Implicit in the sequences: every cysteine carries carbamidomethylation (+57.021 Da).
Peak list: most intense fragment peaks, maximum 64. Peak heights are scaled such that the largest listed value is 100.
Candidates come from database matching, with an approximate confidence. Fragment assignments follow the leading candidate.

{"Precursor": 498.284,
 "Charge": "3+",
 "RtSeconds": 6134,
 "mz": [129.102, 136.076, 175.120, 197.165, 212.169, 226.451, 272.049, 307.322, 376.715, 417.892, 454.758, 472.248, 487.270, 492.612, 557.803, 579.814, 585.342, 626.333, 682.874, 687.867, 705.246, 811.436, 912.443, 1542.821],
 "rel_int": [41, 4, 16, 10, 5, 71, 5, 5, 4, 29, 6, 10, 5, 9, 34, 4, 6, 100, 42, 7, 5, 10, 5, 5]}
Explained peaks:
  175.12 y1
  417.89 y10^3
  454.76 b7^2
  472.25 y4
  492.61 parent-NH3^3
  557.80 y9^2
  585.34 y5
  626.33 y10^2
  682.87 y11^2
  811.44 y7
First choice: KIHFRPELPAER (almost certain, 99%)
Modifications: none
Share of listed intensity explained: 60%
Bond coverage: 7 of 11
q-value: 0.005
Source protein: Amine oxidase [flavin-containing] A (MAOA, P21397)
Position in protein: 280-291
Observed mass: 1491.830 Da
Specificity: one end was not made by the enzyme
Order taken from the database: F4-R5, P6-E7, P9-E11

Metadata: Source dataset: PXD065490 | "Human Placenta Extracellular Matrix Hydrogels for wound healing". Species of origin: Homo sapiens. Recorded for this sample: material: decellularized placental extracellular matrix. Enzyme: trypsin. Measured on Orbitrap Exploris 480.